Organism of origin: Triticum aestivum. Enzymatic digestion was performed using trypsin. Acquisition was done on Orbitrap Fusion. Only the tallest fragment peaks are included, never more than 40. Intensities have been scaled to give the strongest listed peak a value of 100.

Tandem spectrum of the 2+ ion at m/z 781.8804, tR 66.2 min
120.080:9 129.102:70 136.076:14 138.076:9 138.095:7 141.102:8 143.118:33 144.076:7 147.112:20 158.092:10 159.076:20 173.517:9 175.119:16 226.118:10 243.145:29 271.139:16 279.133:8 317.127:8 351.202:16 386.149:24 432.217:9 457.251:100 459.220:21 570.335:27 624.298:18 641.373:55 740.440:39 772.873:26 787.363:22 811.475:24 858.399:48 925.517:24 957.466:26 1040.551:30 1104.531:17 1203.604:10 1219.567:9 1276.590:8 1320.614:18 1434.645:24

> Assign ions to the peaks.
| m/z | ion |
|---|---|
| 147.112 | y1 |
| 351.202 | y3 |
| 624.298 | y6 |
| 787.363 | y7 |
| 858.399 | y8 |
| 957.466 | y9 |
| 1104.531 | y10 |
| 1219.567 | y11 |
| 1320.614 | y12 |
| 1434.645 | y13 |
| 243.145 | b2 |
| 459.220 | b4 |
| 129.102 | y1-H2O |
| 226.118 | b2-NH3 |
| 772.873 | precursor-H2O++ |
| 120.080 | imm(F) |
| 136.076 | imm(Y) |

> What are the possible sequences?
KNTDFVAYSGEGFK
ID confidence: 99%

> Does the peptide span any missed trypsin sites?
1, namely after K1.

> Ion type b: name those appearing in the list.
b2 and b4.

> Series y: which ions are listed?
y1, y3, y6, y7, y8, y9, y10, y11, y12 and y13.

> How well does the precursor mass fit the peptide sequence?
Calc. m/z 781.8779, error +3.2 ppm.